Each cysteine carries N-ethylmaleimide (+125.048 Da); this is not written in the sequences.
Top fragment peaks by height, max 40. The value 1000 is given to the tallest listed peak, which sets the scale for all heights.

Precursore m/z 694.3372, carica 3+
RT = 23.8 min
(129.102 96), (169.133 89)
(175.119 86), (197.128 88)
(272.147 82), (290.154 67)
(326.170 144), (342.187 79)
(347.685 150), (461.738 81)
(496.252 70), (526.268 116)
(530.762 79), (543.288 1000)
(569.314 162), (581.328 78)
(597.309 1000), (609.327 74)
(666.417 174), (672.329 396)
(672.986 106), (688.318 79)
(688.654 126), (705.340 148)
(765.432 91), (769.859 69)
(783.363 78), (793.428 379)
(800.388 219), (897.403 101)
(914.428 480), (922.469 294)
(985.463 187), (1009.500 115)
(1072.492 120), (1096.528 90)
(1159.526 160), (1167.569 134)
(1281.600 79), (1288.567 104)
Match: RANPSAPVESSANQEPAAER (99%)
Elemental formula: C84H137N29O33; Calculated monoisotopic mass: 2079.9934 Da; Error: -1.7 ppm; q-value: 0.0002; Precursor neutral mass: 2079.990 Da
Matched peaks: 597.309: b6; 543.288: y5; 914.428: y8; 672.329: y6; 793.428: b8; 922.469: b9; 800.388: y7; 985.463: y9; 569.314: a6; 1159.526: y11; 347.685: b7(2+); 705.340: b14(2+); 326.170: int PVE; 1167.569: b12; 688.654: p-NH3(3+); 1072.492: y10; 526.268: b5; 1009.500: b10; 1288.567: y12; 897.403: y8-NH3; 765.432: a8; 1096.528: b11; 169.133: int PV-CO; 197.128: int PV; 175.119: y1; 272.147: y5(2+); 461.738: b9(2+); 1281.600: b13; 342.187: b3; 783.363: y7-NH3; 496.252: b10-H2O(2+); 769.859: b15(2+); 290.154: b6-H2O(2+)

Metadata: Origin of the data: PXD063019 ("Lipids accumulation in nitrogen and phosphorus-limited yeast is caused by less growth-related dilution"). The study's record names Yarrowia lipolytica and Rhodotorula toruloides. The sample: strain: IFO0880; material: cells; method: label-free data-dependent acquisition, Orbitrap Fusion Lumos. The digesting enzyme was trypsin. The data were collected using HCD fragmentation.